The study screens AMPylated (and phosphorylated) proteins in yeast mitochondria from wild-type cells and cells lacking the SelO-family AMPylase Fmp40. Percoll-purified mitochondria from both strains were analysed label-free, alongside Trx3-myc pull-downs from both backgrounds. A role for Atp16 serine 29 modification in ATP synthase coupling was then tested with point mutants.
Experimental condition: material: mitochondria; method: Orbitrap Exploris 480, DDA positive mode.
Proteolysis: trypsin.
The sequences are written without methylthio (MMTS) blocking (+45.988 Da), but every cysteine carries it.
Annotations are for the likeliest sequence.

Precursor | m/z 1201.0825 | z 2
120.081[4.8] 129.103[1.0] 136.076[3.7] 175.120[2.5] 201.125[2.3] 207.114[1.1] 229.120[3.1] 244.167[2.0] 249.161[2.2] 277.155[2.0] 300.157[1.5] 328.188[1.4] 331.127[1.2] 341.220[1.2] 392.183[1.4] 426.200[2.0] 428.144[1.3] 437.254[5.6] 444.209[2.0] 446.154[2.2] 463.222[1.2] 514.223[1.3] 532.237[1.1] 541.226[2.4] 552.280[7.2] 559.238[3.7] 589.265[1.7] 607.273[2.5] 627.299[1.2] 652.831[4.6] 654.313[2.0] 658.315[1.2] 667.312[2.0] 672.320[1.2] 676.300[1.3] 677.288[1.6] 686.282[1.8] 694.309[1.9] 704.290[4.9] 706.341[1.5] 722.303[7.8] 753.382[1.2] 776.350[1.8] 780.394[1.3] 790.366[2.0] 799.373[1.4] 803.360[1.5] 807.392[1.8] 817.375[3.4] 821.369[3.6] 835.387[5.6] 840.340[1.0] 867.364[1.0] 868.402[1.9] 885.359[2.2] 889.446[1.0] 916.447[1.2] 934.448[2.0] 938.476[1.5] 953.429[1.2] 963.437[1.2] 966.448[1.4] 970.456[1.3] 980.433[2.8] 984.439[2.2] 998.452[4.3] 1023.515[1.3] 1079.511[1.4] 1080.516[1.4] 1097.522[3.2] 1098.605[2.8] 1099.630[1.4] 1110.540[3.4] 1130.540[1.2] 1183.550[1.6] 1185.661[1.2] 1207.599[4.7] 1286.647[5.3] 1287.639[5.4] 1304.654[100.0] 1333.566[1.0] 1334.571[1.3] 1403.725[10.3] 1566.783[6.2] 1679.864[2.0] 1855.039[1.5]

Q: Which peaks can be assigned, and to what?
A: 175.12: y1; 437.25: y3; 552.28: y4; 667.31: y5; 780.39: y6; 1023.52: y9; 1110.54: y10; 1207.60: y11; 1304.65: y12; 652.83: y12++; 1403.73: y13; 1566.78: y14; 1679.86: y15; 277.16: b2; 392.18: b3; 722.30: b7; 835.39: b8; 998.45: b9; 1097.52: b10; 1286.65: y12-H2O; 1287.64: y12-NH3; 704.29: b7-H2O; 817.38: b8-H2O; 980.43: b9-H2O; 1079.51: b10-H2O; 249.16: a2; 694.31: a7; 807.39: a8; 970.46: a9; 201.13: LD-CO internal; 229.12: LD internal; 300.16: GEL internal; 328.19: VID internal; 331.13: GSGE internal; 426.20: PPSGS internal; 463.22: GELY internal; 136.08: imm(Y); 1080.52: b10-H2O iso1

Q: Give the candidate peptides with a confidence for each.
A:
#1 YLDGSGELYVPPSGSVIDDYVR: secure

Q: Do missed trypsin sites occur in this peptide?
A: No.

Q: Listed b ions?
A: b2, b3, b7, b8, b9 and b10.

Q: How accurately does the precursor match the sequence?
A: Against the calculated m/z of 1201.0815, the error is +0.8 ppm.

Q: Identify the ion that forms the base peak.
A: m/z 1304.654 is labelled y12, which refers to the last 12 residues (PPSGSVIDDYVR), charge 1+.